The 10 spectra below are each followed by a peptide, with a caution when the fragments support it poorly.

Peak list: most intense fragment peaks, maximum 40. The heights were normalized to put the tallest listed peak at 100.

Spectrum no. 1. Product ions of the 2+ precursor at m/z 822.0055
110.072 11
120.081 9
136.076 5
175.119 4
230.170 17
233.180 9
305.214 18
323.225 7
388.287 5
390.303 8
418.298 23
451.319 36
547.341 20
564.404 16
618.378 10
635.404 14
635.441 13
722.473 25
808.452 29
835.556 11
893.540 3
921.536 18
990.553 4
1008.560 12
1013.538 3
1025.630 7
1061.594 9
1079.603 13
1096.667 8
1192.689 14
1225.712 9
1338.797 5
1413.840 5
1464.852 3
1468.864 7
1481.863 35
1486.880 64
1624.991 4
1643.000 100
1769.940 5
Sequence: (tmtpro)-LEAW(kyn)LSALK(tmtpro)
ID confidence: 90%
Modified residues: a TMTpro tag on the N-terminus, oxidation to kynurenine on W4 and a TMTpro tag on K9; Backbone bonds with an ion: 8 of 8; From protein: Antithrombin-III (SERPINC1, A0A9F2KUX5); Organism: Python bivittatus; Precursor neutral mass: 1641.996 Da
Labelled peaks:
- 1643.000: p
- 451.319: y1
- 808.452: b4
- 722.473: y4
- 418.298: b1
- 547.341: b2
- 921.536: b5
- 305.214: tag ion
- 564.404: y2
- 1192.689: b8
- 1079.603: b7
- 635.441: y3
- 1008.560: b6
- 835.556: y5
- 618.378: b3
- 1061.594: b7-H2O
- 1225.712: y8
- 390.303: a1
- 1096.667: y7
- 1025.630: y6
- 990.553: b6-H2O
- 893.540: a5

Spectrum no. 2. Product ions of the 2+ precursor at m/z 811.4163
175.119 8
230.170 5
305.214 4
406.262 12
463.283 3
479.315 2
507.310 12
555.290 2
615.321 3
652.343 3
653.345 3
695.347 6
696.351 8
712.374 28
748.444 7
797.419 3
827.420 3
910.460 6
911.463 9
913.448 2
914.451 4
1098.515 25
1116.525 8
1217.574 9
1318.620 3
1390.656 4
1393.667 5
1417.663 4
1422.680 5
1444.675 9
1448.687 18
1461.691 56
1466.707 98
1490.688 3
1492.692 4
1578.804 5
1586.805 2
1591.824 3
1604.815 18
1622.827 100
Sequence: (tmtpro)-TTW(ox)SNPPSQGAR
ID confidence: 90%
Modified residues: a TMTpro tag on the N-terminus and oxidation on W3; Backbone bonds with an ion: 6 of 11; From protein: Aspartate aminotransferase (GOT1, A0A9F2N4W2); Organism: Python bivittatus; Precursor neutral mass: 1620.818 Da
Labelled peaks:
- 712.374: y7
- 406.262: b1
- 507.310: b2
- 175.119: y1
- 910.460: b5
- 695.347: y7-NH3
- 305.214: tag ion
- 615.321: y6
- 479.315: a2
- 913.448: y9

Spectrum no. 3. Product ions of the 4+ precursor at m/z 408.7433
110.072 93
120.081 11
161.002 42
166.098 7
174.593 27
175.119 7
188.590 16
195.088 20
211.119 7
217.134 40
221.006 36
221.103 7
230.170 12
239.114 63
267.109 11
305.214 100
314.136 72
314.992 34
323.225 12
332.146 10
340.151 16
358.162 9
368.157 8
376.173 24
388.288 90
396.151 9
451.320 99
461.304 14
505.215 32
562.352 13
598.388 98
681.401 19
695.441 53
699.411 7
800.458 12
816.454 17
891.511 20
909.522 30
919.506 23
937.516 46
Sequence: HTHEK(tmtpro)PFK(tmtpro)
ID confidence: 99%
Modified residues: a TMTpro tag on K5 and a TMTpro tag on K8; Backbone bonds with an ion: 6 of 7; Precursor neutral mass: 1630.944 Da
Labelled peaks:
- 305.214: tag ion
- 451.320: y1
- 598.388: y2
- 110.072: Imm-H
- 239.114: b2
- 695.441: y3
- 937.516: b5
- 505.215: b4
- 909.522: a5
- 376.173: b3
- 919.506: b5-H2O
- 681.401: int HEK(tmtpro)-H2O
- 188.590: b3++
- 562.352: int EK(tmtpro)
- 800.458: int THEK(tmtpro)
- 267.109: int HE
- 120.081: Imm-F
- 358.162: b3-H2O
- 368.157: int THE
- 699.411: int HEK(tmtpro)
- 211.119: a2
- 221.103: b2-H2O

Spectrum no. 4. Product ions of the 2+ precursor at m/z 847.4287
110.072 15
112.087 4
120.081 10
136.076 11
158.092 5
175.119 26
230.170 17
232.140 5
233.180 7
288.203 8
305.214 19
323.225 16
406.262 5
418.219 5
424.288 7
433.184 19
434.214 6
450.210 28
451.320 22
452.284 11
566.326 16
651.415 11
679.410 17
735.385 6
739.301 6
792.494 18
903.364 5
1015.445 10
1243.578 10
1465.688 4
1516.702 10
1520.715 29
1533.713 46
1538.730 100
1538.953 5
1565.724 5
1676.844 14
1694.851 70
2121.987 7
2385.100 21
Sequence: (tmtpro)-FNILYSSDW(diox)GR
ID confidence: 90%
Modified residues: a TMTpro tag on the N-terminus and dioxidation on W9; Backbone bonds with an ion: 8 of 10; From protein: Cytochrome b-c1 complex subunit 1, mitochondrial (LOC103055348, A0A9F2MWI5); Organism: Python bivittatus; Precursor neutral mass: 1692.843 Da
Labelled peaks:
- 450.210: y3
- 175.119: y1
- 305.214: tag ion
- 433.184: y3-NH3
- 792.494: b4
- 679.410: b3
- 566.326: b2
- 136.076: Imm-Y
- 452.284: b1
- 651.415: a3
- 120.081: Imm-F
- 1015.445: y8
- 424.288: a1
- 739.301: y6
- 232.140: y2
- 158.092: y1-NH3
- 112.087: Imm-R-NH3

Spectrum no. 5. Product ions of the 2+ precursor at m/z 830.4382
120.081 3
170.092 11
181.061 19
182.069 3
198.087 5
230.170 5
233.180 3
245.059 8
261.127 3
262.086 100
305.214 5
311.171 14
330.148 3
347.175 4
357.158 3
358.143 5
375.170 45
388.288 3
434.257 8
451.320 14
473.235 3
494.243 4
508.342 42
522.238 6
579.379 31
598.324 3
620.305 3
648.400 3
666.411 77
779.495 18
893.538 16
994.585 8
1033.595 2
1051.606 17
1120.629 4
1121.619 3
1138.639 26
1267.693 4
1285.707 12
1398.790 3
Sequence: NM(ox)LFSGTNISAGK(tmtpro)
ID confidence: 99%
Modified residues: oxidation on M2 and a TMTpro tag on K13; Backbone bonds with an ion: 11 of 12; From protein: Calcium-transporting ATPase (ATP2A2, A0A9F2R1C7); Organism: Python bivittatus; Precursor neutral mass: 1658.862 Da
Labelled peaks:
- 262.086: b2
- 666.411: y4
- 375.170: b3
- 508.342: y2
- 579.379: y3
- 1138.639: y9
- 779.495: y5
- 1051.606: y8
- 893.538: y6
- 311.171: b3-CH4SO
- 451.320: y1
- 1285.707: y10
- 994.585: y7
- 245.059: b2-NH3
- 522.238: b4
- 198.087: b2-CH4SO
- 305.214: tag ion
- 358.143: b3-NH3
- 494.243: a4
- 347.175: a3
- 1267.693: y10-H2O
- 1120.629: y9-H2O
- 1121.619: y9-NH3
- 261.127: int M(ox)L
- 1398.790: y11
- 357.158: b3-H2O
- 120.081: Imm-F
- 648.400: y4-H2O
- 1033.595: y8-H2O

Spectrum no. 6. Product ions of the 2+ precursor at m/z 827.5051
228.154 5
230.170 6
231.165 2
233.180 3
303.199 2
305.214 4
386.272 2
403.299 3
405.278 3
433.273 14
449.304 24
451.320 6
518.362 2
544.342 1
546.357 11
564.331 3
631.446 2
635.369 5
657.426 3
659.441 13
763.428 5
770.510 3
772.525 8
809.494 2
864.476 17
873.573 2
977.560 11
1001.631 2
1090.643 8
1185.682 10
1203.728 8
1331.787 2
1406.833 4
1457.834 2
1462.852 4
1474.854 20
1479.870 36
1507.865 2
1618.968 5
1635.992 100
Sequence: (tmtpro)-QLLLDTVDK(tmtpro) at M+1
ID confidence: 90%
Modified residues: a TMTpro tag on the N-terminus and a TMTpro tag on K9; Backbone bonds with an ion: 5 of 8; From protein: Spectrin beta chain (SPTBN2, A0A9F2QZA9); Organism: Python bivittatus; Precursor neutral mass: 1652.996 Da (M+1 peak)
Labelled peaks:
- 433.273: b1
- 659.441: b3
- 546.357: b2
- 772.525: b4
- 451.320: y1
- 305.214: tag ion
- 405.278: a1
- 631.446: a3
- 518.362: a2

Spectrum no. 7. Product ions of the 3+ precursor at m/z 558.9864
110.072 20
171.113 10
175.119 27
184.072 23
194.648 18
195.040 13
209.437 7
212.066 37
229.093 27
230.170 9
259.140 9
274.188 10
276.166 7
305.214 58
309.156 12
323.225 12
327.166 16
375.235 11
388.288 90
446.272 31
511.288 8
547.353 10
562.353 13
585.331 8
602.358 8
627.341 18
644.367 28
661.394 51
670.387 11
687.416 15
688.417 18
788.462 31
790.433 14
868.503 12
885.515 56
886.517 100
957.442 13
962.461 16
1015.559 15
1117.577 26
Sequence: NNK(tmtpro)EPTQLAVTR
ID confidence: 99%
Modified residues: a TMTpro tag on K3; Backbone bonds with an ion: 9 of 11; From protein: Leucine-rich PPR motif-containing protein, mitochondrial (LRPPRC, A0A9F2NB06); Organism: Python bivittatus; Precursor neutral mass: 1673.937 Da
Labelled peaks:
- 305.214: tag ion
- 885.515: y8
- 661.394: b3
- 212.066: b2-NH3
- 446.272: y4
- 788.462: y7
- 644.367: b3-NH3
- 175.119: y1
- 229.093: b2
- 327.166: int PTQ
- 687.416: y6
- 790.433: b4
- 309.156: int PTQ-H2O
- 670.387: y6-NH3
- 375.235: y3
- 259.140: y2-NH3
- 511.288: int PTQLA
- 276.166: y2

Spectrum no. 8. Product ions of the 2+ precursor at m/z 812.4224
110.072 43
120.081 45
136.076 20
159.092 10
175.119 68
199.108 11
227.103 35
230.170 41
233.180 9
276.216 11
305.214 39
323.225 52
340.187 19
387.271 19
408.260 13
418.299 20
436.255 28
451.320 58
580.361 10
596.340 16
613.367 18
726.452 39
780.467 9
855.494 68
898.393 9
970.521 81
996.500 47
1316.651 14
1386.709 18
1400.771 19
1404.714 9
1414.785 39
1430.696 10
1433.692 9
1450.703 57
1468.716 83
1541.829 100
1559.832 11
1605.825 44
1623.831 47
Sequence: (tmtpro)-MW(diox)DELPEIVR
ID confidence: 80%
Other possibilities: (tmtpro)-M(diox)WDELPEIVR - 5%
From protein: D-beta-hydroxybutyrate dehydrogenase, mitochondrial (BDH1, A0A9F5JFF0); Organism: Python bivittatus; Precursor neutral mass: 1622.830 Da
Labelled peaks, assuming the first:
- 970.521: y8
- 175.119: y1
- 855.494: y7
- 1623.831: p
- 305.214: tag ion
- 726.452: y6
- 436.255: b1
- 340.187: int ELP
- 387.271: y3
- 613.367: y5
- 596.340: y5-NH3
- 408.260: a1
- 159.092: Imm-W
- 898.393: b4

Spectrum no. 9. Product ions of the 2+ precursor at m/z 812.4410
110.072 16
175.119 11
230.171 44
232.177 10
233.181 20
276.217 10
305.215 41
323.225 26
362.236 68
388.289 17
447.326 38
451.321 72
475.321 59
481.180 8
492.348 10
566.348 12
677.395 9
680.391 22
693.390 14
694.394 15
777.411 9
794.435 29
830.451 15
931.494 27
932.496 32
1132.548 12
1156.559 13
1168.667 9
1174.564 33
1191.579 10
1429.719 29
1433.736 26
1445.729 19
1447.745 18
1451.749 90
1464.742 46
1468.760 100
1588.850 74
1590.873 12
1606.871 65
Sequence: (tmtpro)-GIW(diox)HNNDK(tmtpro)
ID confidence: 90%
Modified residues: a TMTpro tag on the N-terminus, dioxidation on W3 and a TMTpro tag on K8; Backbone bonds with an ion: 7 of 7; From protein: Creatine kinase S-type, mitochondrial (CKMT2, A0A9F2N2V7); Organism: Python bivittatus; Precursor neutral mass: 1622.867 Da
Labelled peaks:
- 451.321: y1
- 362.236: b1
- 475.321: b2
- 305.215: tag ion
- 447.326: a2
- 932.496: y5 isotope
- 794.435: y4
- 931.494: y5
- 680.391: y3
- 110.072: Imm-H
- 830.451: b4
- 693.390: b3
- 566.348: y2
- 777.411: y4-NH3
- 481.180: int HNND

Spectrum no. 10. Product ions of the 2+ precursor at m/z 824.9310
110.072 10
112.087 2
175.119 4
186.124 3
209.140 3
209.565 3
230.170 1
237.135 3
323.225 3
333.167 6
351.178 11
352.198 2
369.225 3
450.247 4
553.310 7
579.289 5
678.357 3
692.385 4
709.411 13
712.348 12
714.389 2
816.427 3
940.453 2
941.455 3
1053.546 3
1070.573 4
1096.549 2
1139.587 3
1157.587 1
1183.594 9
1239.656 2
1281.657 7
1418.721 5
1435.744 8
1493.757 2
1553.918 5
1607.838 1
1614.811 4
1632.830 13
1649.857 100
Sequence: NVHVEVFDRPSPPR
ID confidence: 99%
Modified residues: none; Backbone bonds with an ion: 9 of 13; From protein: Titin (TTN, A0A9F5I8Y1); Organism: Python bivittatus; Precursor neutral mass: 1647.847 Da
Labelled peaks:
- 709.411: y6
- 351.178: b3
- 110.072: Imm-H
- 1435.744: y12
- 553.310: y5
- 1281.657: y11-NH3
- 333.167: b3-H2O
- 1418.721: y12-NH3
- 579.289: b5
- 450.247: b4
- 1070.573: y9
- 175.119: y1
- 692.385: y6-NH3
- 369.225: y3
- 186.124: a2
- 1053.546: y9-NH3
- 678.357: b6
- 1096.549: b9
- 352.198: y3-NH3
- 112.087: Imm-R-NH3
- 940.453: b8

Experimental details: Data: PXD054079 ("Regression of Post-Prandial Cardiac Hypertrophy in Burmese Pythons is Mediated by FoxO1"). The biological source of the sample is Python bivittatus. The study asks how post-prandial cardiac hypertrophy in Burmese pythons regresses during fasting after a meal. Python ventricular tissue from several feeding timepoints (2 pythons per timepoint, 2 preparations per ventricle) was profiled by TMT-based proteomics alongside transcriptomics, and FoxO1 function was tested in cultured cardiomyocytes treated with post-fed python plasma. The protein sample was treated with trypsin for digestion. Instrument used: Q Exactive HF-X. Peaks come from MaxQuant's processed lists, in which most multiply charged fragments are given as 1+.